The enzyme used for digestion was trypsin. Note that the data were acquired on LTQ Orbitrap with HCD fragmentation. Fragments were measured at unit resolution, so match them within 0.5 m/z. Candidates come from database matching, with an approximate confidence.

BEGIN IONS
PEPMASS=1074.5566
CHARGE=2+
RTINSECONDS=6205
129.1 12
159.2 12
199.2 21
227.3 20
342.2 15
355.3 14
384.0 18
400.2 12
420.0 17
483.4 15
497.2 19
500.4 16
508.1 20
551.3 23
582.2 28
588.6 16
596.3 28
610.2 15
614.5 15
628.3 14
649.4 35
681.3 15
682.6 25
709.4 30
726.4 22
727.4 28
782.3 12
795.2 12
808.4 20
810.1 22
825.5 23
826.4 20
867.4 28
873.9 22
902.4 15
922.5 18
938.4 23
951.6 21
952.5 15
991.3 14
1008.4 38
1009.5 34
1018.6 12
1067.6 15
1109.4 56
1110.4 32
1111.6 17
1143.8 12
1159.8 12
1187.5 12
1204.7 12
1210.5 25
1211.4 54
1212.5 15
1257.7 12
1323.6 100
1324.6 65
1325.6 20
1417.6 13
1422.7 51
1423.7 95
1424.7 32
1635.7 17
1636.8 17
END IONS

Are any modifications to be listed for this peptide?
Yes, record carbamidomethylation on C19.

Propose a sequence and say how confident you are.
{"ILASGANVVLTTGGIDDMC[+57.0215]LK": "confident, 99%"}

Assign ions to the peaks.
{"y(1)-H2O": 129.1, "a(2)": 199.2, "b(2)": 227.3, "y(4)": 551.3, "b(7)-NH3": 610.2, "b(8)-NH3": 709.4, "b(8)": 726.4, "b(9)-NH3": 808.4, "b(9)": 825.5, "b(10)": 938.4, "y(9)-NH3": 991.3, "y(9)": 1008.4, "y(10)": 1109.4, "y(10) 13C": 1110.4, "y(11)": 1210.5, "y(12)": 1323.6, "y(12) 13C": 1324.6, "y(13)": 1422.7, "y(15)": 1635.7, "y(15) 13C": 1636.8}

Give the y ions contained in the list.
y4, y9, y10, y11, y12, y13 and y15.

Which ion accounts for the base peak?
Assignment for m/z 1323.6: y(12), i.e. the last 12 residues (LTTGGIDDMCLK), charge 1+.